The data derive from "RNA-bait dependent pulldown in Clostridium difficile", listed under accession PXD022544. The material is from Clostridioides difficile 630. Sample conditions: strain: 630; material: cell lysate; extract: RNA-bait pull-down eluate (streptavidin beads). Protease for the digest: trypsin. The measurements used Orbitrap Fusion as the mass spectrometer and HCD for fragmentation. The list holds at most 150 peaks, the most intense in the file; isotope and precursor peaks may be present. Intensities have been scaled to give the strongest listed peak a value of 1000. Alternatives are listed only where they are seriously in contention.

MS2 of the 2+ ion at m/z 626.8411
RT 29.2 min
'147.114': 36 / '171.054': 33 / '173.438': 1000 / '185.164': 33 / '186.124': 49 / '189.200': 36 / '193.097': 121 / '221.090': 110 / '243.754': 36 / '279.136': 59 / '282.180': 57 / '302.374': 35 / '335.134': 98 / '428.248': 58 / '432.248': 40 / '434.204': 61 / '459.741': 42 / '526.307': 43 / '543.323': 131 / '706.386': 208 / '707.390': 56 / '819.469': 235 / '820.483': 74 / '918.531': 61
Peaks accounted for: 543.323 = y5+ | 706.386 = y6+ +Y | 819.469 = y7+ +I | 918.531 = y8+ +V | 221.090 = b2+ +GY | 335.134 = b3+ +N | 434.204 = b4+ +V | 193.097 = a2+ | 282.180 = int. PIA | 707.390 = y6+ isotope
Best hit: GYNVIYPIASR, high, 99%
PTMs: none
Formula: C58H89N15O16
Monoisotopic mass: 1251.6612 Da
Explained intensity: 42%
Bond coverage: 5 of 10
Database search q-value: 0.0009
Protein match: CoA enzyme activase (CD630_17690, Q186X9)
Species: Clostridioides difficile
Precursor neutral mass: 1251.668 Da